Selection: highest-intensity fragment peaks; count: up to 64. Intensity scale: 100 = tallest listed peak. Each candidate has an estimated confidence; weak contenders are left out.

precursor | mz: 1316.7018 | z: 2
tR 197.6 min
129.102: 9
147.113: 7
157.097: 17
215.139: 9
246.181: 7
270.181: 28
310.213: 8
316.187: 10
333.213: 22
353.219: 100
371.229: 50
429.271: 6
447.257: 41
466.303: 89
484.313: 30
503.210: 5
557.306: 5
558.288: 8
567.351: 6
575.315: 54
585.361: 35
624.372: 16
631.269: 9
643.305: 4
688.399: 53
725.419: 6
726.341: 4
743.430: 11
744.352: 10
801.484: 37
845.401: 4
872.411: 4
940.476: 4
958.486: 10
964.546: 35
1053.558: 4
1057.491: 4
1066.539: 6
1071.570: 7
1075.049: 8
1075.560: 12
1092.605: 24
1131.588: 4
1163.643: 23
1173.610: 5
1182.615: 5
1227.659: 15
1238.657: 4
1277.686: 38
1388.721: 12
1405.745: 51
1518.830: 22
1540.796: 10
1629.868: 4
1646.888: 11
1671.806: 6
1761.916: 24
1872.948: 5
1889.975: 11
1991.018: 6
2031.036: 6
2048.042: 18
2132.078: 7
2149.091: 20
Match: (+43.01)-IITITGTQDQIQNAQYLLQNSVK, very strong
PTMs: carbamylation on the N-terminus | Formula: C114H190N32O39 | Calculated monoisotopic mass: 2631.3868 Da | Mass error: +0.9 ppm | Backbone bonds with an ion: 22 of 22 | From protein: Heterogeneous nuclear ribonucleoprotein K (HNRNPK, P61978) | Species: Homo sapiens | Measured neutral mass: 2631.389 Da | Stretches of unproven order: none
Annotation: 147.113: y1; 246.181: y2; 333.213: y3; 447.257: y4; 575.315: y5; 688.399: y6; 801.484: y7; 964.546: y8; 1092.605: y9; 1163.643: y10; 1277.686: y11; 1405.745: y12; 1518.830: y13; 1646.888: y14; 1761.916: y15; 1889.975: y16; 1991.018: y17; 2048.042: y18; 2149.091: y19; 1075.049: y19^2; 1131.588: y20^2; 1238.657: y22^2; 157.097: b1; 270.181: b2; 371.229: b3; 484.313: b4; 585.361: b5; 743.430: b7; 1227.659: b11; 1540.796: b14; 316.187: y3-NH3; 557.306: y5-H2O; 558.288: y5-NH3; 1388.721: y12-NH3; 1629.868: y14-NH3; 1872.948: y16-NH3; 2132.078: y19-NH3; 1066.539: y19-NH3^2; 1173.610: y21-NH3^2; 353.219: b3-H2O; 466.303: b4-H2O; 567.351: b5-H2O; 624.372: b6-H2O; 725.419: b7-H2O; 129.102: a1; 215.139: internal IT; 429.271: internal ITIT; 1075.560: y19^2+i

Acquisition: The sample comes from Homo sapiens. Digested with trypsin. Note that fragmentation was by HCD.